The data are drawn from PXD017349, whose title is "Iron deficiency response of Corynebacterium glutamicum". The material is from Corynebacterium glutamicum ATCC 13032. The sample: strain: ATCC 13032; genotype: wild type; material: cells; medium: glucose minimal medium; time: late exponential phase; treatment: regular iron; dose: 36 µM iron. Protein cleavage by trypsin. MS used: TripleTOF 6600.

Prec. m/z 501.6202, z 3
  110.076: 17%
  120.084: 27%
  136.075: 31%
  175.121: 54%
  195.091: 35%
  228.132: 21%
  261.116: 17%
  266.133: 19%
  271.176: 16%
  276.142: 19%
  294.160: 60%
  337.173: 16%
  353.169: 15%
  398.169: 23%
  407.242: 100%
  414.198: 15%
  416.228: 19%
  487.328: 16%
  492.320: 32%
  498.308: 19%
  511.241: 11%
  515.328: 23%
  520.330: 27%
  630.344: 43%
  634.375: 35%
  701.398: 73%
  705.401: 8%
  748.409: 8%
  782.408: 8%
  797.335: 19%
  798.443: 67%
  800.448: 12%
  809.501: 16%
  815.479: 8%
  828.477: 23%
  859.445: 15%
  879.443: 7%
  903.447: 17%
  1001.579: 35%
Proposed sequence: HGVILNAPADNIIR
Probability: 0.99
Modified residues: none
Elemental formula: C66H111N21O19
Monoisotopic mass: 1501.8365 Da
Bond coverage: 9 of 13
Source protein: Acetylornithine aminotransferase (argD, Q59282)
Position in protein: 354-367
Species: Corynebacterium glutamicum
Peak annotations:
175.121  y1
515.328  y4
701.398  y6
798.443  y7
195.091  b2
294.160  b3
407.242  b4
520.330  b5
634.375  b6
705.401  b7
271.176  y2-17
498.308  y4-17
276.142  b3-18
398.169  PADN internal